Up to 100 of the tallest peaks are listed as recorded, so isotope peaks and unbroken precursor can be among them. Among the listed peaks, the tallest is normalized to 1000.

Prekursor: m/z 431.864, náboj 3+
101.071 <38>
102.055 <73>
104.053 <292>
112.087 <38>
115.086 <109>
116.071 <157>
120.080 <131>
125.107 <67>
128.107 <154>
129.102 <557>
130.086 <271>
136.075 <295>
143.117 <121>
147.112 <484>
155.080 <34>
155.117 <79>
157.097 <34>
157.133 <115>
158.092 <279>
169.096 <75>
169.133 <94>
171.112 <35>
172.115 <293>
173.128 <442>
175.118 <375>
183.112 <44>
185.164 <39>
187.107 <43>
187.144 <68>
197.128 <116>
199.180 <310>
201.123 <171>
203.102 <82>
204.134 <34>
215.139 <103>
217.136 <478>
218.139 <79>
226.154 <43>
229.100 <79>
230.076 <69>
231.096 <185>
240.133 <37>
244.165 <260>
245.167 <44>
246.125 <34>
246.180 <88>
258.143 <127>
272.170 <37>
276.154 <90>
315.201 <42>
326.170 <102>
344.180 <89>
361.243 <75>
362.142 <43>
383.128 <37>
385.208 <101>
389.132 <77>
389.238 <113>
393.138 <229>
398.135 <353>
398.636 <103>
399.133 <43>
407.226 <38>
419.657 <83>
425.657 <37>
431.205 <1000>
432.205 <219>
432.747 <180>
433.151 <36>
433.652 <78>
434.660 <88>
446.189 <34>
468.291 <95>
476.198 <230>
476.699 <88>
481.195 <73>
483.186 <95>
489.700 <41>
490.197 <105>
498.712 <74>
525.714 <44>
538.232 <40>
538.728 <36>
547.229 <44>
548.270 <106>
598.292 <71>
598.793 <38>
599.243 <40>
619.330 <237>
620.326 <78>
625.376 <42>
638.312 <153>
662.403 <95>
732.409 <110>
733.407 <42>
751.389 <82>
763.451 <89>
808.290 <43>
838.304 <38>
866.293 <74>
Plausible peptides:
* LSPSC(cam)PDALAPK and a calcium ion in place of two protons (+37.947 Da), position not fixed by the fragments | strong, 90%
Assigned peaks: {"129.102": "y1-18", "130.086": "y1-17", "147.112": "y1", "173.128": "a2", "183.112": "b2-18", "201.123": "b2", "226.154": "y2-18", "244.165": "y2", "245.167": "y2 isotope", "315.201": "y3", "385.208": "b4", "446.189": "y8-18(2+)", "489.700": "y9-18(2+)", "490.197": "y9-17(2+)", "498.712": "y9(2+)", "538.232": "y10-18(2+)", "547.229": "y10(2+)", "838.304": "a8", "866.293": "b8"}

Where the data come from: Species listed for the study: Mycobacterium tuberculosis and Homo sapiens. Recorded for this sample: extract: FASP tryptic digest. Protease: trypsin. Instrument: Q Exactive, HCD.